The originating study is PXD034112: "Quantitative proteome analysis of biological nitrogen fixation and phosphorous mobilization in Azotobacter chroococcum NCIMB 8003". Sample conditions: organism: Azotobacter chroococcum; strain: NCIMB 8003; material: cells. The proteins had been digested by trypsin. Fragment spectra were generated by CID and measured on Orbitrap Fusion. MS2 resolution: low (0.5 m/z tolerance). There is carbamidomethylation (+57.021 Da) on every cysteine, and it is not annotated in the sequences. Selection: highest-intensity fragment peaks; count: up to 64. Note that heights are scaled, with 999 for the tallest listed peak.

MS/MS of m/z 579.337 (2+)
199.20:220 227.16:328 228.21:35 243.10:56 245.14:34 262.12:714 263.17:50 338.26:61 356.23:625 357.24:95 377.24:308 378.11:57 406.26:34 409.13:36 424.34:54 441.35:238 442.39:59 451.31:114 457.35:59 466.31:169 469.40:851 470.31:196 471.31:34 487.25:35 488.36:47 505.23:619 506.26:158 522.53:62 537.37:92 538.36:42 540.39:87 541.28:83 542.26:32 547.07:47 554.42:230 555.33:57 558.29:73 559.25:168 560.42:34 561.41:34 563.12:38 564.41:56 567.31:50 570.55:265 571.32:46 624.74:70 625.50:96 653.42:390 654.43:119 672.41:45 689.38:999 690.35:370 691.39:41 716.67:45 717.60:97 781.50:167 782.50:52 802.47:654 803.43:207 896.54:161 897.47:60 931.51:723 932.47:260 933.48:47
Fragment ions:
ion	m/z
y6	689.38
b4	469.40
y8	931.51
y2	262.12
y7	802.47
b3	356.23
y4	505.23
b6	653.42
y6 13C	690.35
b2	227.16
y3	377.24
precursor-H2O++	570.55
y8 13C	932.47
a4	441.35
a5	554.42
a2	199.20
y7 13C	803.43
b4 13C	470.31
y8++	466.31
y5-NH3	559.25
b7	781.50
b8	896.54
y4 13C	506.26
b6 13C	654.43
b4-H2O	451.31
b3 13C	357.24
y5-H2O	558.29
b3-H2O	338.26
b8 13C	897.47
y3 13C	378.11
b5-H2O	564.41
b7 13C	782.50
y6-NH3	672.41
y4-H2O	487.25
y5-NH3 13C	560.42
y2-NH3	245.14
Putative peptide: LLEILAQDSR (prob. 0.99)
Molecular formula: C50H88N14O17
Theoretical neutral mass: 1156.6452 Da
Intensity explained: 87%
Bond coverage: 6 of 9
Measured neutral mass: 1156.659 Da
Order not fixed by the main ion series: L5-A6, S9-R10